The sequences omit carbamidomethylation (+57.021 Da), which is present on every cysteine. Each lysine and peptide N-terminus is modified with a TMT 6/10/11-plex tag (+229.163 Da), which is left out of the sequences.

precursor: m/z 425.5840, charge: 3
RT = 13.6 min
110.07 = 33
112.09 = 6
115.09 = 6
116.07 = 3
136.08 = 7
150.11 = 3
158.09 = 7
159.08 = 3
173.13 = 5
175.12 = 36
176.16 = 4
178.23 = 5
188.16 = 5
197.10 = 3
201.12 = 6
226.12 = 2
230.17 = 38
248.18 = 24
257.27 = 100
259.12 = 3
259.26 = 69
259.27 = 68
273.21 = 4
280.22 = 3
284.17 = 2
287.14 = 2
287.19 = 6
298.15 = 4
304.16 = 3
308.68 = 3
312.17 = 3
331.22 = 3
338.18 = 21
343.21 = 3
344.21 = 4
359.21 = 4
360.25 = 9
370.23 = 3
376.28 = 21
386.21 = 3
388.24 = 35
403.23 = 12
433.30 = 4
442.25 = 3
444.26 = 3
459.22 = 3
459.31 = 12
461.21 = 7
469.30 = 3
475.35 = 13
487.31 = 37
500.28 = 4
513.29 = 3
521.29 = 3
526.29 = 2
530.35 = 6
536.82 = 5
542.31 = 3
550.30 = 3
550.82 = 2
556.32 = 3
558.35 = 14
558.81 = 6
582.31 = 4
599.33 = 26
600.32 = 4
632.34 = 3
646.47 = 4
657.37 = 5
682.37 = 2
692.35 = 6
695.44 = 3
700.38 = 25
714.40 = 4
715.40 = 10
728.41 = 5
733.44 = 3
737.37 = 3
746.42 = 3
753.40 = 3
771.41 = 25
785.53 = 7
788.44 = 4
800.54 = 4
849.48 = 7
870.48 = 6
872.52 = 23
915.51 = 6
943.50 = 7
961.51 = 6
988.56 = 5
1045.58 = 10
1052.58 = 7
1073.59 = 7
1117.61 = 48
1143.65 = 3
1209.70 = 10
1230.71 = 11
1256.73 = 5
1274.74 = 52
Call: GTVATGRVER
Reliability: 99%
Mods: only the fixed ones | Theoretical neutral mass: 1273.7305 Da | Bonds covered: 8 of 9 | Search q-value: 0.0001 | Taxon: Bacillus subtilis | Measured neutral mass: 1273.730 Da
Fragment annotation: 1274.74 prec+, 230.17 whole tag, 487.31 b3+, 175.12 y1+, 388.24 b2+, 599.33 y5-NH3+, 700.38 y6-NH3+, 771.41 y7-NH3+, 872.52 b7+, 558.35 b4+, 459.31 a3+, 403.23 y3+, 360.25 a2+, 158.09 y1-NH3+, 112.09 imm R-NH3, 870.48 y8-NH3+, 530.35 a4+, 287.19 b1+, 988.56 y9+, 788.44 y7+, 444.26 y8++, 304.16 y2+, 542.31 y4-NH3+, 308.68 y5++, 370.23 b2-H2O+, 469.30 b3-H2O+, 386.21 y7-NH3++, 550.82 b9++, 287.14 y2-NH3+

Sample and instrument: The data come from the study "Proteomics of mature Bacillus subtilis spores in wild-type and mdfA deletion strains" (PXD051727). Sample source (organism): Bacillus subtilis PY79. The sample: strain: PY79; material: mature spores; extract: high pH reversed-phase peptide fraction; fraction: 4. Protease for the digest: trypsin. Acquired on Orbitrap Fusion.